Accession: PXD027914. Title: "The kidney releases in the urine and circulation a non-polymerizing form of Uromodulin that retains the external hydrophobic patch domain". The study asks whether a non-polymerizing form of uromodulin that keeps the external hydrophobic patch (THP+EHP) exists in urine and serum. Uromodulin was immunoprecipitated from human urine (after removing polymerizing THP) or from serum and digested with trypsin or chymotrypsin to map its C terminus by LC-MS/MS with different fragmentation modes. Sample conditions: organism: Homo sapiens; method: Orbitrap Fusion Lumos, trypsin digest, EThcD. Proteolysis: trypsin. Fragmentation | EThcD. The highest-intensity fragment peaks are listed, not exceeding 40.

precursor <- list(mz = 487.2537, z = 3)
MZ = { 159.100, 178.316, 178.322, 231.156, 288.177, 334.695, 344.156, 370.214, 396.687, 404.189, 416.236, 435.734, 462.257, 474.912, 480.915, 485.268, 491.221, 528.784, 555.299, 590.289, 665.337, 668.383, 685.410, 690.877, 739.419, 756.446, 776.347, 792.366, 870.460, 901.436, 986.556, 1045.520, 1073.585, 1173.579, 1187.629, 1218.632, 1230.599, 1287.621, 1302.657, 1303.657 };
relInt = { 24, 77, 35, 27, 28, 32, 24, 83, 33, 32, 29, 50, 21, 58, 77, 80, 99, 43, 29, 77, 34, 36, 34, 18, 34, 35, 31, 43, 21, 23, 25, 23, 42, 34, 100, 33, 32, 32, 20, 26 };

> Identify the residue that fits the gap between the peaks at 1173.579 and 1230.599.
Spacing 57.020 -> glycine (G), residue mass 57.021.

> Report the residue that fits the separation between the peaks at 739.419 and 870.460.
The difference is 131.041, which corresponds to methionine (M), residue mass 131.040.

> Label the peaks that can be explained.
404.189 is y3 +NDR, 491.221 is y4 +S, 590.289 is y5 +V, 792.366 is y7 +AM, 396.687 is y7++, 159.100 is z1 +R, 776.347 is z7, 1045.520 is z10 +GVI, 1173.579 is z11 +Q, 1230.599 is z12 +G, 1287.621 is z13 +G, 555.299 is b6, 668.383 is b7 +I, 334.695 is b7++, 739.419 is b8 +A, 370.214 is b8++, 870.460 is b9 +M, 435.734 is b9++, 485.268 is b10++ +V, 528.784 is b11++ +S, 231.156 is c2 +RG, 288.177 is c3 +G, 416.236 is c4 +Q, 685.410 is c7 +GVI, 756.446 is c8 +A, 986.556 is c10 +MV, 1073.585 is c11 +S, 1187.629 is c12 +N, 1302.657 is c13 +D, 1303.657 is c13 M+1

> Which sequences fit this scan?
1. RGGQGVIAMVSNDR | 0.99

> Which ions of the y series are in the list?
y3, y4, y5 and y7.